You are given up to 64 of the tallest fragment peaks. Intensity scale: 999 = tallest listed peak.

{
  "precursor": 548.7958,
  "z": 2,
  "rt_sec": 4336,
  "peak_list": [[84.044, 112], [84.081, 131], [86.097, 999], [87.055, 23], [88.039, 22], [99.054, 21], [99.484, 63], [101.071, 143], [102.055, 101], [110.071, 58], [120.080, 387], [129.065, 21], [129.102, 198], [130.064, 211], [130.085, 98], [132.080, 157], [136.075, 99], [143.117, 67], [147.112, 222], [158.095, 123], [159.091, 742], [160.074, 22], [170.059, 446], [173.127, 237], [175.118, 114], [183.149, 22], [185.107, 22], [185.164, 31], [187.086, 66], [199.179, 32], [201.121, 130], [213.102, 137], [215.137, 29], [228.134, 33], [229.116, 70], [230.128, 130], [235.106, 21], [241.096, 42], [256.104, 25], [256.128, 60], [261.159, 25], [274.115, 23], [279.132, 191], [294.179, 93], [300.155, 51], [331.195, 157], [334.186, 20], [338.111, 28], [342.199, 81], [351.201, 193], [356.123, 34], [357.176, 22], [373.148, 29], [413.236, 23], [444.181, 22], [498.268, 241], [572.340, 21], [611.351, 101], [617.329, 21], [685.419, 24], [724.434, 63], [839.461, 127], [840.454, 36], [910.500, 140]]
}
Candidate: WADLIFGFK
Confidence: near certain
Formula: C56H77N11O12
Mass error: +1.6 ppm
Matched intensity: 58%
Backbone bonds with an ion: 8 of 8
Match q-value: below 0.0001
Protein: BEACH domain-containing protein (PHATR_13399, B5Y3B8)
Labelled peaks:
  147.112 y1
  294.179 y2
  351.201 y3
  498.268 y4
  611.351 y5
  724.434 y6
  839.461 y7
  910.500 y8
  373.148 b3
  129.102 y1-H2O
  130.085 y1-NH3
  230.128 a2
  201.121 int DL-CO
  229.116 int DL
  261.159 int IF
  300.155 int ADL
  342.199 int DLI
  413.236 int ADLI
  84.081 K-NH3 immonium
  86.097 L/I immonium
  88.039 D immonium
  120.080 F immonium
  159.091 W immonium

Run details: The sample originates from Phaeodactylum tricornutum. The proteins had been digested by trypsin. Acquisition was done on Q Exactive Plus.